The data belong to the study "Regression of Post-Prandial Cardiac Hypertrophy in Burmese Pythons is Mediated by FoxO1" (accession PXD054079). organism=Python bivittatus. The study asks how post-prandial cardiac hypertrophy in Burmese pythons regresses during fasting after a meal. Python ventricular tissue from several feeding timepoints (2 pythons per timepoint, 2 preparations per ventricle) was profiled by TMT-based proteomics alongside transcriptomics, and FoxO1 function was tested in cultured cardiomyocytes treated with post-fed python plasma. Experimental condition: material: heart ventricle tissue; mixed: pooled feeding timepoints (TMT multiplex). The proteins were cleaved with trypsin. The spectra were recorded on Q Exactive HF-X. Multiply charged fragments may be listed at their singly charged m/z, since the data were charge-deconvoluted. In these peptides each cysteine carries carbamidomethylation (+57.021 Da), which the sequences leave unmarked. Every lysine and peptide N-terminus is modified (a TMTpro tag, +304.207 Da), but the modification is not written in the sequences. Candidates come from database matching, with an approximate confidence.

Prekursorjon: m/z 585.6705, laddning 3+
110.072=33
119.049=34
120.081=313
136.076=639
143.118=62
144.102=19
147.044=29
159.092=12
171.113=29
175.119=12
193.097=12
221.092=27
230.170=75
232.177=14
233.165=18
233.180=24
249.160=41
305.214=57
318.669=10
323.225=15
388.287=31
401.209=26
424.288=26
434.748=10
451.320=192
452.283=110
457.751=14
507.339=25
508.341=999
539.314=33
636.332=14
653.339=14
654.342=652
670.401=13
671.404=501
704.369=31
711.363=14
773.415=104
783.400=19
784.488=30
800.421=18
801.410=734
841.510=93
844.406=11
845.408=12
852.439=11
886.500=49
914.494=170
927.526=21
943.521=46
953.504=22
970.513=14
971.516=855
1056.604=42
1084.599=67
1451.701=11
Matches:
- FSDFLGLYGK 0.99
PTMs: only the fixed ones
Formula: C72[13C]14H129N13[15N]4O21
Monoisotopic mass: 1753.9900 Da
Error: -0.2 ppm
Matched intensity: 91%
Protein: Sorting nexin-2 (SNX2, A0A9F2N958)
Species: Python bivittatus
Identified fragments: 508.341 [y2] | 971.516 [b6] | 801.410 [b4] | 654.342 [b3] | 136.076 [Y immonium] | 671.404 [y3] | 120.081 [F immonium] | 451.320 [y1] | 914.494 [b5] | 452.283 [b1] | 773.415 [a4] | 841.510 [y5] | 1084.599 [b7] | 143.118 [LG-CO internal] | 305.214 [intact tag] | 886.500 [a5] | 943.521 [a6] | 1056.604 [a7] | 539.314 [b2] | 784.488 [y4] | 171.113 [LG internal] | 221.092 [YG internal] | 424.288 [a1] | 953.504 [b6-H2O] | 783.400 [b4-H2O] | 636.332 [b3-H2O] | 193.097 [YG-CO internal]